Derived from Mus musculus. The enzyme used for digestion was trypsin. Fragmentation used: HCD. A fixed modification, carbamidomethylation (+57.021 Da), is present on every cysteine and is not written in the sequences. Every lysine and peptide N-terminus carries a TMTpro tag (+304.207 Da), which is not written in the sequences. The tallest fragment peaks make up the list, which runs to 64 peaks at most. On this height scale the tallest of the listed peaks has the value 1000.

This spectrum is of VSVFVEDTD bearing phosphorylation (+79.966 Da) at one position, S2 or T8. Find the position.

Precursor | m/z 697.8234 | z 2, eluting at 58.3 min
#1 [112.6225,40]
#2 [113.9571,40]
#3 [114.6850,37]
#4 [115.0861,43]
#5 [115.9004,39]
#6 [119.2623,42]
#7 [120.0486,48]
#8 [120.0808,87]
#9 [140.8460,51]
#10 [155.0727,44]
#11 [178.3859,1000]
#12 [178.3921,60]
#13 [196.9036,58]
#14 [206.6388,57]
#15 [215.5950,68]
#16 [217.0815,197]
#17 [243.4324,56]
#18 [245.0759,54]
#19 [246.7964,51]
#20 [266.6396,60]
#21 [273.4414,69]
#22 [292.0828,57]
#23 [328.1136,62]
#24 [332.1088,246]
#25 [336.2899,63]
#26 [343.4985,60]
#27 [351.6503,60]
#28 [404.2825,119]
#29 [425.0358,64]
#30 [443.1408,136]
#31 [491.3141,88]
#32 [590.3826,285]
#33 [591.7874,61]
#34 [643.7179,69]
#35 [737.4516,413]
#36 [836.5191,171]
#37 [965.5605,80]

The modification is located at T8, i.e. VSVFVEDT[+79.9663]D. b3 at 590.3826, b4 at 737.4516 and b5 at 836.5191 will fit T8 but will not fit S2.

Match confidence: almost certain
Assigned peaks:
120.0808: F immonium
217.0815: y2-H3PO4
332.1088: y3-H3PO4
404.2825: b1
491.3141: b2
590.3826: b3
737.4516: b4
836.5191: b5
965.5605: b6